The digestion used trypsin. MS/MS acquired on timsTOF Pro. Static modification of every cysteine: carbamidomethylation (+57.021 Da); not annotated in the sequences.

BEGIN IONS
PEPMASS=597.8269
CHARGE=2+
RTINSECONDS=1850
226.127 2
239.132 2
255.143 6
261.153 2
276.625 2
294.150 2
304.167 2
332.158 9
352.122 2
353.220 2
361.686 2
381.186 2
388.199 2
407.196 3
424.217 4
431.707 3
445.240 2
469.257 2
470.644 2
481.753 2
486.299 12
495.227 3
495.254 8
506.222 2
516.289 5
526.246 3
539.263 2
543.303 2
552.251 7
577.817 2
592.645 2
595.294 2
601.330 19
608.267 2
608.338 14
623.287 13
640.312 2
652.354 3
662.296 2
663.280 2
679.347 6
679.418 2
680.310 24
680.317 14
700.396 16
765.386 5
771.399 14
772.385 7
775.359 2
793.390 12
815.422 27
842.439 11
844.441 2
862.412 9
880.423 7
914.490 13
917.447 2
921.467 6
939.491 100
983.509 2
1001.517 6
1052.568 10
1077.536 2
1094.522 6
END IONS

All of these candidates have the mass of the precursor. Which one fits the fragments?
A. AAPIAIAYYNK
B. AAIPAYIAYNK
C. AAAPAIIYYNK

Choose B, AAIPAYIAYNK.

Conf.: very high
Fragment annotation: 261.153 (y2), 424.217 (y3), 495.254 (y4), 608.338 (y5), 771.399 (y6), 842.439 (y7), 939.491 (y8), 1052.568 (y9), 353.220 (b4), 700.396 (b7), 407.196 (y3-17), 332.158 (PAY internal), 445.240 (IPAY internal)